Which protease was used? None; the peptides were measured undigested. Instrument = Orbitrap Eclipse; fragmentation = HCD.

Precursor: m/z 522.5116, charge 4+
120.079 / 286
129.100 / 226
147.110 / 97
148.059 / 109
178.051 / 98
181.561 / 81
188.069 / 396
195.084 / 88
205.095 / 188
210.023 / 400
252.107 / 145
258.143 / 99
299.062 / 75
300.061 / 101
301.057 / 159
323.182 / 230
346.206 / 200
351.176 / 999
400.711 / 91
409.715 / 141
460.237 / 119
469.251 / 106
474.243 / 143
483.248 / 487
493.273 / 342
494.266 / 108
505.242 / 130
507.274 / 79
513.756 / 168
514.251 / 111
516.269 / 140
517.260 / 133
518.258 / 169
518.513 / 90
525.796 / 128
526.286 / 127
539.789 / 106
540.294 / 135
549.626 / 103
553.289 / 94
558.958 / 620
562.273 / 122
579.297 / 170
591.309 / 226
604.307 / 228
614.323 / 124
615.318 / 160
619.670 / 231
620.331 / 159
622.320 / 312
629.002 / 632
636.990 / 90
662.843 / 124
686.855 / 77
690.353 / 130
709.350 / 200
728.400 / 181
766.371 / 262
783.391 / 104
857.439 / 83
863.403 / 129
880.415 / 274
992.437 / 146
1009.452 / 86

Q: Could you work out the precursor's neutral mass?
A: The neutral mass is 2086.017 Da, from (m/z − 1.00728) × 4.

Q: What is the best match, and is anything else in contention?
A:
* HGGVPGGKQFIENGSEFAQK: 0.99

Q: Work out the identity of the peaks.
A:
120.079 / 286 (imm F)
129.100 / 226 (y1-18)
147.110 / 97 (y1)
148.059 / 109 (n/a)
178.051 / 98 (n/a)
181.561 / 81 (n/a)
188.069 / 396 (n/a)
195.084 / 88 (b2)
205.095 / 188 (n/a)
210.023 / 400 (n/a)
252.107 / 145 (b3)
258.143 / 99 (y2-17)
299.062 / 75 (n/a)
300.061 / 101 (n/a)
301.057 / 159 (n/a)
323.182 / 230 (a4)
346.206 / 200 (y3)
351.176 / 999 (b4)
400.711 / 91 (b9-18^2+)
409.715 / 141 (b9^2+)
460.237 / 119 (b14^3+)
469.251 / 106 (n/a)
474.243 / 143 (b10-18^2+)
483.248 / 487 (b10^2+)
493.273 / 342 (y4)
494.266 / 108 (n/a)
505.242 / 130 (b6)
507.274 / 79 (n/a)
513.756 / 168 (n/a)
514.251 / 111 (n/a)
516.269 / 140 (n/a)
517.260 / 133 (n/a)
518.258 / 169 (parent-17^4+)
518.513 / 90 (parent-17^4+ 13C)
525.796 / 128 (n/a)
526.286 / 127 (n/a)
539.789 / 106 (b11^2+)
540.294 / 135 (b11^2+ 13C)
549.626 / 103 (n/a)
553.289 / 94 (n/a)
558.958 / 620 (n/a)
562.273 / 122 (b7)
579.297 / 170 (n/a)
591.309 / 226 (n/a)
604.307 / 228 (b12^2+)
614.323 / 124 (n/a)
615.318 / 160 (PGGKQF internal)
619.670 / 231 (n/a)
620.331 / 159 (n/a)
622.320 / 312 (y5)
629.002 / 632 (n/a)
636.990 / 90 (n/a)
662.843 / 124 (n/a)
686.855 / 77 (n/a)
690.353 / 130 (b8)
709.350 / 200 (y6)
728.400 / 181 (n/a)
766.371 / 262 (y7)
783.391 / 104 (y14-17^2+)
857.439 / 83 (n/a)
863.403 / 129 (y8-17)
880.415 / 274 (y8)
992.437 / 146 (y9-17)
1009.452 / 86 (y9)